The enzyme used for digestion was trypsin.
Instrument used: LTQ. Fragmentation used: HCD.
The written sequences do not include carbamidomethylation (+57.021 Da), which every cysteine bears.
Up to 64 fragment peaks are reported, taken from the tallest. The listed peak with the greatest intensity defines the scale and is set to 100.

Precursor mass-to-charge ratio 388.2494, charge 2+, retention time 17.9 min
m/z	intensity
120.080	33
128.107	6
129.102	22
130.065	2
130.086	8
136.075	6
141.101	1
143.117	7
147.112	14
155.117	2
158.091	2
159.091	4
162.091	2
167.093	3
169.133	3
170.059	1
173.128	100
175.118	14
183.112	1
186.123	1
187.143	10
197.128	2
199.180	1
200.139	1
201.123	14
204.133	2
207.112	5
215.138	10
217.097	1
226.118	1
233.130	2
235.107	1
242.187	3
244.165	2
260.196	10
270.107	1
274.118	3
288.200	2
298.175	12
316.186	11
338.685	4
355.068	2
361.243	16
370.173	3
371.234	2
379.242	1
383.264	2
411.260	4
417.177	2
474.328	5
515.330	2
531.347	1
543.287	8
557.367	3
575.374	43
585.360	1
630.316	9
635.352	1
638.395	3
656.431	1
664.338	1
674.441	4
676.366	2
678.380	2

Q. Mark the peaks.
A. y(1) +K 147.112, y(2) +L 260.196, y(3) +T 361.243, y(4) +L 474.328, y(5) +T 575.374, y(6) +V 674.441, b(2) +TV 201.123, y(1)-H2O 129.102, y(1)-NH3 130.086, y(2)-H2O 242.187, y(5)-H2O 557.367, y(6)-H2O 656.431, b(2)-H2O 183.112, a(2) 173.128, parent-H2O²⁺ 379.242, TL-CO internal 187.143, TL-H2O internal 197.128, TL internal 215.138, TLT-H2O internal 298.175, TLT internal 316.186

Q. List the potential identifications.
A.
#1 TVTLTLK [0.99]

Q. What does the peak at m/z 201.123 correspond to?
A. It is b(2) at m/z 201.123: the first 2 residues (TV), charge 1+.

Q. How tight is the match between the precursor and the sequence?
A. The error is -1.1 ppm relative to the theoretical m/z of 388.2498.